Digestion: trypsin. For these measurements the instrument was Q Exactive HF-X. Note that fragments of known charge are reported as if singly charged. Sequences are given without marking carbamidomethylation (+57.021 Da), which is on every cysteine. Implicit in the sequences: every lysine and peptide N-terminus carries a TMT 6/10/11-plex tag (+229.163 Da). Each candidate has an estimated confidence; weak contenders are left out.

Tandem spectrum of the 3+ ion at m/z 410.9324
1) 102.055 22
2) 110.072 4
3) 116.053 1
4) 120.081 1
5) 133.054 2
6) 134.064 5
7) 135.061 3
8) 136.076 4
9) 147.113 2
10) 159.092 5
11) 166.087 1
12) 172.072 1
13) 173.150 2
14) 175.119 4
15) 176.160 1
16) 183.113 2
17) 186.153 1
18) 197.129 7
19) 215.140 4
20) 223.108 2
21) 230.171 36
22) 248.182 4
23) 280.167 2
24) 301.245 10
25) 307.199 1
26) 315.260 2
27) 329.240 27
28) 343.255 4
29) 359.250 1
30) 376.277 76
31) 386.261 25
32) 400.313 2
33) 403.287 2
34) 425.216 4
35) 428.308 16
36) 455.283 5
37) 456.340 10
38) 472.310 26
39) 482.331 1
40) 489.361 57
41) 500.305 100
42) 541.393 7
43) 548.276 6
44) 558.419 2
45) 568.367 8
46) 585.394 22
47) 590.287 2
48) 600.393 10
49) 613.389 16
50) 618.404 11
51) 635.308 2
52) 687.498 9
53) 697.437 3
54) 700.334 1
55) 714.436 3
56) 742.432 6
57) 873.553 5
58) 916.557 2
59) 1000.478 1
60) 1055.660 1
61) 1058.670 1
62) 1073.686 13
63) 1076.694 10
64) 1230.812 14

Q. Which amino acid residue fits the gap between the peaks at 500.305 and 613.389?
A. Observed difference: 113.084. Matching residue: leucine or isoleucine (L/I). Residue mass: 113.084.

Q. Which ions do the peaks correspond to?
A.
| m/z | ion |
|---|---|
| 376.28 | y1 |
| 489.36 | y2 |
| 618.40 | y3 |
| 329.24 | b1 |
| 386.26 | b2 |
| 500.31 | b3 |
| 613.39 | b4 |
| 742.43 | b5 |
| 359.25 | y1-NH3 |
| 600.39 | y3-H2O |
| 301.25 | a1 |
| 472.31 | a3 |
| 585.39 | a4 |
| 714.44 | a5 |
| 172.07 | int. GN |
| 102.06 | immonium E |
| 230.17 | cleaved tag |

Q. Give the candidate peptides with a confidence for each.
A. VGNIEIK
Reliability: confident, 99%
Alternatives: -

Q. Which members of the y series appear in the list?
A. y1, y2 and y3.

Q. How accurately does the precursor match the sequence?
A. The error is +0.4 ppm, given a calculated m/z of 410.9322.

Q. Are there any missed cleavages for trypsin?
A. No.